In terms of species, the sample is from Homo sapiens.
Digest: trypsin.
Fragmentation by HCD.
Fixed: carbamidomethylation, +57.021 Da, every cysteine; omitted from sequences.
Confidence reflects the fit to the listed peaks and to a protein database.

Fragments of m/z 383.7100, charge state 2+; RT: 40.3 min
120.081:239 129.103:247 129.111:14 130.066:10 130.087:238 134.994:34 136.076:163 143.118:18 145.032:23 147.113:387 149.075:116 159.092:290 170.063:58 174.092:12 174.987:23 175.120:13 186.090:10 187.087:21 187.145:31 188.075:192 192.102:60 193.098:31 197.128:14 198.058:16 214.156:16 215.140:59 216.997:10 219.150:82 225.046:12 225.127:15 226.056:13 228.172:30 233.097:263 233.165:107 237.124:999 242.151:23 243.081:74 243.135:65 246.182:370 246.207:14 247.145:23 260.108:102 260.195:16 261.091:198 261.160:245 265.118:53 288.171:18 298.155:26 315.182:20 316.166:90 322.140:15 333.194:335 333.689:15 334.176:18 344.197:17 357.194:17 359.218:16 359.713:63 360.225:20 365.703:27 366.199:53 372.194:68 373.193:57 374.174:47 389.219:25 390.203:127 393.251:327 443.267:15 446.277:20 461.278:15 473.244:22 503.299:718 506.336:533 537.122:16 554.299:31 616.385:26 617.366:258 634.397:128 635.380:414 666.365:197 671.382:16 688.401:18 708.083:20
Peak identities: 147.113 -> y(1), 246.182 -> y(2), 393.251 -> y(3), 506.336 -> y(4), 635.380 -> y(5), 261.091 -> b(2), 374.174 -> b(3), 129.103 -> y(1)-H2O, 130.087 -> y(1)-NH3, 228.172 -> y(2)-H2O, 617.366 -> y(5)-H2O, 243.081 -> b(2)-H2O, 233.097 -> a(2), 372.194 -> internal ELF-H2O, 390.203 -> internal ELF, 120.081 -> immonium F
Possible identities: {"MELFVK": "fairly high, 90%"}
PTMs: none
Chemical formula: C36H59N7O9S
Calculated mass: 765.4095 Da
Mass error: -5.3 ppm
Explained intensity: 43%
Bonds covered: 5 of 5
Protein match: Dynein axonemal assembly factor 1 (DNAAF1, Q8NEP3)
Location: 375-380
Protein's organism: Homo sapiens
Measured neutral mass: 765.405 Da